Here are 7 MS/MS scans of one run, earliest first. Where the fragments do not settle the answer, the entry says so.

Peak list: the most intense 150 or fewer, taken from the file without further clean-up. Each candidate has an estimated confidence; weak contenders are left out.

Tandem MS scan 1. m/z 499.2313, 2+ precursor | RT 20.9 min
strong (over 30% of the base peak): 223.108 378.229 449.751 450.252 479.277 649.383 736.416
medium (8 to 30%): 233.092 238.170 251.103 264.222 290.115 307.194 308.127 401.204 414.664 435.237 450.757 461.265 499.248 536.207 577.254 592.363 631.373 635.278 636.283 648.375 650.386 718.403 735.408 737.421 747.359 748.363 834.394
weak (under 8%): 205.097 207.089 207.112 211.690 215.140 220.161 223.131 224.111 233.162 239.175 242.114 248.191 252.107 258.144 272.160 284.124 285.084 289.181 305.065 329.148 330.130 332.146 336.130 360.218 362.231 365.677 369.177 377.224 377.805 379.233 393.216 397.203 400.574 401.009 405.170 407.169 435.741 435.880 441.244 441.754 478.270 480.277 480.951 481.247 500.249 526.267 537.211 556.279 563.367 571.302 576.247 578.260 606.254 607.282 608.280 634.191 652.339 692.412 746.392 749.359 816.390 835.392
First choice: YSGLTAS[Phospho]SK[Label:2H(4)] [90%] / YSGLTASS[Phospho]K[Label:2H(4)] [10%]
The fragments leave the site open.
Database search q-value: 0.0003; Taxon: Homo sapiens
Peak assignments (first sequence): LT internal at 215.140 | y2-H2O at 220.161 | a2 at 223.108 | a2 isotope at 224.111 | b2-H2O at 233.092 | y2 at 238.170 | y2 isotope at 239.175 | b2 at 251.103 | b2 isotope at 252.107 | SGL internal at 258.144 | GLT internal at 272.160 | b3-H2O at 290.115 | y3-H3PO4 at 307.194 | b3 at 308.127 | y4-H3PO4 at 378.229 | y4-H3PO4 isotope at 379.233 | y3 at 405.170 | y5-H3PO4 at 479.277 | y5-H3PO4 isotope at 480.277 | y5 at 577.254 | y5 isotope at 578.260 | y6-H3PO4 at 592.363 | y7-H3PO4 at 649.383 | y7-H3PO4 isotope at 650.386 | y8-H3PO4 at 736.416 | y8-H3PO4 isotope at 737.421 | y7 at 747.359 | y7 isotope at 748.363 | y7 2nd isotope at 749.359 | y8-H2O at 816.390 | y8 at 834.394 | y8 isotope at 835.392

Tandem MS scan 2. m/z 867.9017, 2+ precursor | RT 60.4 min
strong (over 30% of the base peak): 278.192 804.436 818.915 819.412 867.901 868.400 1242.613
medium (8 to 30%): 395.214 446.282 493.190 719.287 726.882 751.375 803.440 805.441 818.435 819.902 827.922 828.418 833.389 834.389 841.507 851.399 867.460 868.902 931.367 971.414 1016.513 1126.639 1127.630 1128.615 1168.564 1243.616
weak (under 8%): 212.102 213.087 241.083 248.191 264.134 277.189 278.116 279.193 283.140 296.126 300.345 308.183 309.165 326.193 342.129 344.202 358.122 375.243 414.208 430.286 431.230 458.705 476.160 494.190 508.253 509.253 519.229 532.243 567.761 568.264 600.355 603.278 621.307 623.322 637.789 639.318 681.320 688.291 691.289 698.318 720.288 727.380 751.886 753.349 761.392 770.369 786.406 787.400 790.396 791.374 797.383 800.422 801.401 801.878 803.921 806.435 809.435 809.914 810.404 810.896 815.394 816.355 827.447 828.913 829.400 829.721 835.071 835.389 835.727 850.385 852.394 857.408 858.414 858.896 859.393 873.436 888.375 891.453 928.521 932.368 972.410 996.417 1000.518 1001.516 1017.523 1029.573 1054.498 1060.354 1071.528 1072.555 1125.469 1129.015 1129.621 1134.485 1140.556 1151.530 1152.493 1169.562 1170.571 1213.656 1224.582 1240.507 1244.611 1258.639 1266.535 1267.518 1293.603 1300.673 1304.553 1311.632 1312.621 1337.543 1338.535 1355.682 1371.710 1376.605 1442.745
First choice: YR[Label:13C(6)]S[Phospho]PEPDPYLSYR[Label:13C(6)] [40%]
Peak assignments: PD internal at 213.087 | b2-H2O at 308.183 | b2-NH3 at 309.165 | b2 at 326.193 | EPD internal at 342.129 | y2 at 344.202 | b3-H3PO4 at 395.214 | y3-NH3 at 414.208 | y3 at 431.230 | b3-NH3 at 476.160 | b3 at 493.190 | b3 isotope at 494.190 | b5-H3PO4 at 621.307 | a5 at 691.289 | b5 at 719.287 | b5 isotope at 720.288 | y6-NH3 at 787.400 | y6 at 804.436 | y6 isotope at 805.441 | precursor-H3PO4++ at 818.915 | precursor-H3PO4++ isotope at 819.412 | b7-H3PO4 at 833.389 | b7-H3PO4 isotope at 834.389 | b7-H3PO4 2nd isotope at 835.389 | precursor-H2O++ at 858.896 | precursor-H2O++ isotope at 859.393 | precursor++ at 867.901 | precursor++ isotope at 868.400 | precursor++ 2nd isotope at 868.902 | b7 at 931.367 | b7 isotope at 932.368 | y8 at 1016.513 | y8 isotope at 1017.523 | y10 at 1242.613 | y10 isotope at 1243.616 | y10 2nd isotope at 1244.611 | b10 at 1304.553 | y11-H3PO4 at 1311.632

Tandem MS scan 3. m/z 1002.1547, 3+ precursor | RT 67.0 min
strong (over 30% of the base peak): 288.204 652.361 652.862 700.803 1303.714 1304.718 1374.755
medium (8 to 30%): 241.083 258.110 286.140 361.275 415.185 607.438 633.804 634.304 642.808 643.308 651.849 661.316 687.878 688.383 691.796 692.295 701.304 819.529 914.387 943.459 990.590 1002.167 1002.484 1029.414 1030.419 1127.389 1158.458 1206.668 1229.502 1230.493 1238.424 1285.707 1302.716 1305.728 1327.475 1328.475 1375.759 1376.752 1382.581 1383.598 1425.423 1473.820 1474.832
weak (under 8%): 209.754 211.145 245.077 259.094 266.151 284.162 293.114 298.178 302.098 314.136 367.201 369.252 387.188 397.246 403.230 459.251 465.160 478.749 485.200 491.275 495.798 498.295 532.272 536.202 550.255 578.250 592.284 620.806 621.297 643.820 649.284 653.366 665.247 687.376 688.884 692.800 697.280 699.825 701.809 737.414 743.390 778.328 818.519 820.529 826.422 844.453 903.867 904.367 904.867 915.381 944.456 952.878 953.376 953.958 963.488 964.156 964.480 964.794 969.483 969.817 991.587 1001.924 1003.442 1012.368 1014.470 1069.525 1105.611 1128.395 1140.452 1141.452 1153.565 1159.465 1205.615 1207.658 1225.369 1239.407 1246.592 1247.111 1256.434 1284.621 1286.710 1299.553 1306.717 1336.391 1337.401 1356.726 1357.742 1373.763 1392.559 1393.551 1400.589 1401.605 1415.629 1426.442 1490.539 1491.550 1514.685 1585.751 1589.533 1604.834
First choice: IPSVTS[Phospho]GTTSSSNTMVAPTDGNPDNK[Label:2H(4)]PIK[Label:2H(4)] [20%] / IPSVTSGTTSSS[Phospho]NTMVAPTDGNPDNK[Label:2H(4)]PIK[Label:2H(4)] [20%] / IPSVTSGTTS[Phospho]SSNTMVAPTDGNPDNK[Label:2H(4)]PIK[Label:2H(4)] [20%] / IPSVTSGTTSS[Phospho]SNTMVAPTDGNPDNK[Label:2H(4)]PIK[Label:2H(4)] [20%]
The fragments leave the site open.
Peak assignments (first sequence): b2 at 211.145 | PSV-H2O internal at 266.151 | PSV internal at 284.162 | b3 at 298.178 | PTD internal at 314.136 | y3 at 361.275 | a4 at 369.252 | b4 at 397.246 | PDNK[Label:2H(4)] internal at 459.251 | PTDGN internal at 485.200 | y9++ at 495.798 | b5 at 498.295 | y5 at 607.438 | y12++ at 652.361 | y12++ isotope at 652.862 | y12++ 2nd isotope at 653.366 | y13++ at 687.878 | y13++ isotope at 688.383 | y13++ 2nd isotope at 688.884 | y14++ at 737.414 | y7 at 819.529 | y7 isotope at 820.529 | b9-H3PO4 at 826.422 | y16-H2O++ at 844.453 | precursor-H3PO4+++ at 969.483 | precursor-H3PO4+++ isotope at 969.817 | y9 at 990.590 | y9 isotope at 991.587 | y10 at 1105.611 | y11 at 1206.668 | y12-H2O at 1285.707 | y12-H2O isotope at 1286.710 | b13 at 1299.553 | y12 at 1303.714 | y12 isotope at 1304.718 | y12 2nd isotope at 1305.728 | y13-H2O at 1356.726 | y13-NH3 at 1357.742 | y13 at 1374.755 | y13 isotope at 1375.759 | y13 2nd isotope at 1376.752 | b14-H2O at 1382.581 | b14 at 1400.589 | y14 at 1473.820 | y14 isotope at 1474.832

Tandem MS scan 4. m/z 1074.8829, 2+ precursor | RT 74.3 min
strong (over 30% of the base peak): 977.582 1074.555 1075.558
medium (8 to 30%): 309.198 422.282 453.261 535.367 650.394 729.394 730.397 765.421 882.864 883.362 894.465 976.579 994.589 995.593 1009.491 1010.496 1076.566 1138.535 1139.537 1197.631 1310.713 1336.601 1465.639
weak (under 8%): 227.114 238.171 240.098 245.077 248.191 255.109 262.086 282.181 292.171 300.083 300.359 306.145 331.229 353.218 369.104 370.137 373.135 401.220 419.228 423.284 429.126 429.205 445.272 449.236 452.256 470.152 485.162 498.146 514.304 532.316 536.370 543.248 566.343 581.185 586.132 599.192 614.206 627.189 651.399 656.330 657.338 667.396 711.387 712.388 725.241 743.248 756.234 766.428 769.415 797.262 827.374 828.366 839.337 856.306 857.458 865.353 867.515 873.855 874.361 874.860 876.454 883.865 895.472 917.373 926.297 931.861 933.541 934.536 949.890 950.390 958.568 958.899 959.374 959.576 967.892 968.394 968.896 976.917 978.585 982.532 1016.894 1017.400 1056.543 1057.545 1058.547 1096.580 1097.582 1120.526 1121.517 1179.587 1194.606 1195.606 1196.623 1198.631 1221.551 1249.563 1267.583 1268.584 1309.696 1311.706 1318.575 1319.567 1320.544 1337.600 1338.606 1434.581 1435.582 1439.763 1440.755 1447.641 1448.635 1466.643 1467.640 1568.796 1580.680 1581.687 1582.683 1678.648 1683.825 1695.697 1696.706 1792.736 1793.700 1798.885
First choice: TS[Phospho]SDDES[Phospho]EEDEDDLLQR[Label:13C(6)] [60%] / TSS[Phospho]DDES[Phospho]EEDEDDLLQR[Label:13C(6)] [30%] / T[Phospho]SSDDES[Phospho]EEDEDDLLQR[Label:13C(6)] [5%]
The fragments leave the site open.
Taxon: Homo sapiens
Peak assignments (first sequence): y2-NH3 at 292.171 | y2 at 309.198 | b4-H3PO4 at 373.135 | y3 at 422.282 | y3 isotope at 423.284 | y4 at 535.367 | y4 isotope at 536.370 | y5 at 650.394 | y5 isotope at 651.399 | y6 at 765.421 | y6 isotope at 766.428 | y7-H2O at 876.454 | y7 at 894.465 | y7 isotope at 895.472 | y8 at 1009.491 | y8 isotope at 1010.496 | y9-H2O at 1120.526 | y9 at 1138.535 | y9 isotope at 1139.537 | y10-H2O at 1249.563 | y10 at 1267.583 | y10 isotope at 1268.584 | y11-H3PO4 at 1336.601 | y11-H3PO4 isotope at 1337.600 | y11-H3PO4 2nd isotope at 1338.606 | y11 at 1434.581 | y11 isotope at 1435.582 | y12-H3PO4 at 1465.639 | y12-H3PO4 isotope at 1466.643 | y12-H3PO4 2nd isotope at 1467.640 | y13-H3PO4 at 1580.680 | y13-H3PO4 isotope at 1581.687 | y13-H3PO4 2nd isotope at 1582.683 | y13 at 1678.648 | y14-H3PO4 at 1695.697 | y14-H3PO4 isotope at 1696.706

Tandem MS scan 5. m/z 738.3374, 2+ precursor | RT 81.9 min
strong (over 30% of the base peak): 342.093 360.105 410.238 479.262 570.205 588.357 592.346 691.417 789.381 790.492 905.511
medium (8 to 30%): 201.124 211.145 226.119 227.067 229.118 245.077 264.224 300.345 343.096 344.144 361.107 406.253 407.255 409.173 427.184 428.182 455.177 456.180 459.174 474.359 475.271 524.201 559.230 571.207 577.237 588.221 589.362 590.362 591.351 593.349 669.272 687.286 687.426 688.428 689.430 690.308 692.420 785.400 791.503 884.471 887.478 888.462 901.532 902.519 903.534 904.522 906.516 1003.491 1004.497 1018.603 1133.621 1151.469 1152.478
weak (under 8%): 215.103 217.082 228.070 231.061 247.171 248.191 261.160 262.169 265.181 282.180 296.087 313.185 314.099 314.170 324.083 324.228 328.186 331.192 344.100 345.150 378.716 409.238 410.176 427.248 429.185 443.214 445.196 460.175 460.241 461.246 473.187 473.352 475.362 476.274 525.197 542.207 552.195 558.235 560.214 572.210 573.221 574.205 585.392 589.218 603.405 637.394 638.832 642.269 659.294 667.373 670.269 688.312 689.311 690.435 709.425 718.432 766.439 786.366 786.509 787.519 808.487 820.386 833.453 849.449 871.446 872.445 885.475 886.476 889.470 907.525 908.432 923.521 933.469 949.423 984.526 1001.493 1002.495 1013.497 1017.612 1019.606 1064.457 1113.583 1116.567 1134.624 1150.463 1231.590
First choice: DDIEDIC[Carbamidomethyl]IS[Phospho]AIK[Label:2H(4)] [60%]
Peak assignments: b2 at 231.061 | y2 at 264.224 | b3 at 344.144 | b3 isotope at 345.150 | a4 at 445.196 | b4-H2O at 455.177 | b4-H2O isotope at 456.180 | b4 at 473.187 | b5-H2O at 570.205 | b5-H2O isotope at 571.207 | b5-H2O 2nd isotope at 572.210 | b5 at 588.221 | y7-H3PO4 at 790.492 | y7-H3PO4 isotope at 791.503 | y7-NH3 at 871.446 | y7-NH3 isotope at 872.445 | y7 at 888.462 | y7 isotope at 889.470 | y8-H3PO4 at 905.511 | y8-H3PO4 isotope at 906.516 | y8-H3PO4 2nd isotope at 907.525 | y8 at 1003.491 | y8 isotope at 1004.497

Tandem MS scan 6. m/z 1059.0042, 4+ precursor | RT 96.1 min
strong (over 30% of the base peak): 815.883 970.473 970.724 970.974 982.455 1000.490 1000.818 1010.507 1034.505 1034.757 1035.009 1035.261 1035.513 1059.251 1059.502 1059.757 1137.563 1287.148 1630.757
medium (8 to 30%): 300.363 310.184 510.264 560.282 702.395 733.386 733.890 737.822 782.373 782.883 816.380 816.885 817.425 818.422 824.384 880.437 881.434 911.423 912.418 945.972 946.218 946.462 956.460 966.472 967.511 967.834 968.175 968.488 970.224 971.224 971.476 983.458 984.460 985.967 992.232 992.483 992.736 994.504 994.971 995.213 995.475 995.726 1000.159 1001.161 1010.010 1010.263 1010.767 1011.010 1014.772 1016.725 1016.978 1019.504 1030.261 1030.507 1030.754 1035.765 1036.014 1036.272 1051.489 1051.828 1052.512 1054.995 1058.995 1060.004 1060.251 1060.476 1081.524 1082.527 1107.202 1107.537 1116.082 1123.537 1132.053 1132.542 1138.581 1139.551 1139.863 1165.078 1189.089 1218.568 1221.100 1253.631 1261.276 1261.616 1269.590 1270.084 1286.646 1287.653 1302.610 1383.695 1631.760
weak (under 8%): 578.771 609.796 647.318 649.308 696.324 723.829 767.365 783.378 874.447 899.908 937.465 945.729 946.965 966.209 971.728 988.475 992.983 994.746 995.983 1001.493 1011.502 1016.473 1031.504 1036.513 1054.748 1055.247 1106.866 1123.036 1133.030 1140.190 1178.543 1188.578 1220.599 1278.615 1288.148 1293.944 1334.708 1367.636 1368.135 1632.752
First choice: AVSPPHLDGPPS[Phospho]PR[Label:13C(6)]S[Phospho]PVIGSEVFLPNSNHVASGAGEAEER[Label:13C(6)] [99%]
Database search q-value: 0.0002; Taxon: Homo sapiens
Peak assignments: y2 at 310.184 | y4 at 510.264 | PPHLD internal at 560.282 | y12++ at 609.796 | PNSNHV internal at 649.308 | y6 at 696.324 | b7 at 702.395 | y7 at 767.365 | b15-H3PO4++ at 782.373 | y16++ at 815.883 | y16++ isotope at 816.380 | y16++ 2nd isotope at 816.885 | b8 at 817.425 | b8 isotope at 818.422 | y8 at 824.384 | b9 at 874.447 | b17-H3PO4++ at 880.437 | y9 at 911.423 | y18++ at 945.972 | y10 at 982.455 | y10 isotope at 983.458 | y10 2nd isotope at 984.460 | b18++ at 985.967 | y28+++ at 1000.159 | y28+++ isotope at 1000.490 | y28+++ 2nd isotope at 1000.818 | y28+++ 3rd isotope at 1001.161 | y38++++ at 1016.473 | y38++++ isotope at 1016.725 | y38++++ 2nd isotope at 1016.978 | precursor-H3PO4++++ at 1034.505 | precursor-H3PO4++++ isotope at 1034.757 | precursor-H3PO4++++ 2nd isotope at 1035.009 | precursor-H3PO4++++ 3rd isotope at 1035.261 | b29+++ at 1051.489 | b29+++ isotope at 1051.828 | precursor-NH3++++ at 1054.748 | precursor-NH3++++ isotope at 1054.995 | precursor-NH3++++ 2nd isotope at 1055.247 | y11 at 1081.524 | y11 isotope at 1082.527 | y22-H2O++ at 1123.036 | y22-H2O++ isotope at 1123.537 | y22++ at 1132.053 | b12-H3PO4 at 1137.563 | y23++ at 1188.578 | y23++ isotope at 1189.089 | y25++ at 1286.646 | y25++ isotope at 1287.148 | y25++ 2nd isotope at 1287.653 | y25++ 3rd isotope at 1288.148 | y16 at 1630.757 | y16 isotope at 1631.760 | y16 2nd isotope at 1632.752

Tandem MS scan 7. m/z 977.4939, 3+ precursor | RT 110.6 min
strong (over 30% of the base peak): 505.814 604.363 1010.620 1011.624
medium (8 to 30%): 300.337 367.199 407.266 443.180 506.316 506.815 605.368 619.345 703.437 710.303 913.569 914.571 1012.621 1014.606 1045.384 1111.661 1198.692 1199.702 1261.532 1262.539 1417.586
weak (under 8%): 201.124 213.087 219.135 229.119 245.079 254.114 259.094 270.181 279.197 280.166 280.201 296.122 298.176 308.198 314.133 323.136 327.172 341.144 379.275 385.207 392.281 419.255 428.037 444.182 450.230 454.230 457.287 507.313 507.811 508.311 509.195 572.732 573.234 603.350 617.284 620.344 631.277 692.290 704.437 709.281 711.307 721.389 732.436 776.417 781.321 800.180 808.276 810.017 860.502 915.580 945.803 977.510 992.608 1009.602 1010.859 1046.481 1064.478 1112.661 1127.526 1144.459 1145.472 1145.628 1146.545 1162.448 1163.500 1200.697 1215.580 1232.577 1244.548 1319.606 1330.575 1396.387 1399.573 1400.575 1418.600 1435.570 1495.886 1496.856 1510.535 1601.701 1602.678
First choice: SPEEPST[Phospho]PGTVVSSPSISTPPIVPDIQK[Label:2H(4)] [55%] / SPEEPS[Phospho]TPGTVVSSPSISTPPIVPDIQK[Label:2H(4)] [40%]
The fragments leave the site open.
Taxon: Homo sapiens
Peak assignments (first sequence): TV internal at 201.124 | PD internal at 213.087 | DI internal at 229.119 | EE internal at 259.094 | y2 at 279.197 | PSI-H2O internal at 280.166 | b3-H2O at 296.122 | PSI internal at 298.176 | PPI internal at 308.198 | b3 at 314.133 | SPSI internal at 385.207 | y3 at 392.281 | PPIV internal at 407.266 | b4 at 443.180 | b4 isotope at 444.182 | PDIQ internal at 454.230 | y8++ at 457.287 | y9++ at 505.814 | y9++ isotope at 506.316 | y9++ 2nd isotope at 506.815 | y9++ 3rd isotope at 507.313 | y5 at 604.363 | y5 isotope at 605.368 | PPIVPD internal at 619.345 | PPIVPD internal isotope at 620.344 | y6 at 703.437 | y6 isotope at 704.437 | b7-H3PO4 at 710.303 | b7-H3PO4 isotope at 711.307 | b7 at 808.276 | y8 at 913.569 | y8 isotope at 914.571 | y8 2nd isotope at 915.580 | y9-H2O at 992.608 | y9 at 1010.620 | y9 isotope at 1011.624 | y9 2nd isotope at 1012.621 | b10-H2O at 1045.384 | b11-H3PO4 at 1064.478 | y10 at 1111.661 | y10 isotope at 1112.661 | b11-H2O at 1144.459 | b11-H2O isotope at 1145.472 | b11 at 1162.448 | y11 at 1198.692 | y11 isotope at 1199.702 | y11 2nd isotope at 1200.697 | b12 at 1261.532 | b12 isotope at 1262.539 | b13-H2O at 1330.575 | b14-H2O at 1417.586 | b14-H2O isotope at 1418.600 | b14 at 1435.570 | y14 at 1495.886 | b16-H2O at 1601.701

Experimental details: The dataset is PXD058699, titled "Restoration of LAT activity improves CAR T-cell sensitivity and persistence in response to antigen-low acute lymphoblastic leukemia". Source species: Homo sapiens. Sample conditions: strain: Jurkat (CD22BBz CAR clone) co-incubated with NALM6; material: cells; time: 15 min co-incubation; extract: phosphopeptides (TiO2 and Fe-NTA enrichment); fraction: high pH fraction 6. The digestion used trypsin. For these measurements the instrument was Q Exactive HF-X and fragmentation was done by HCD.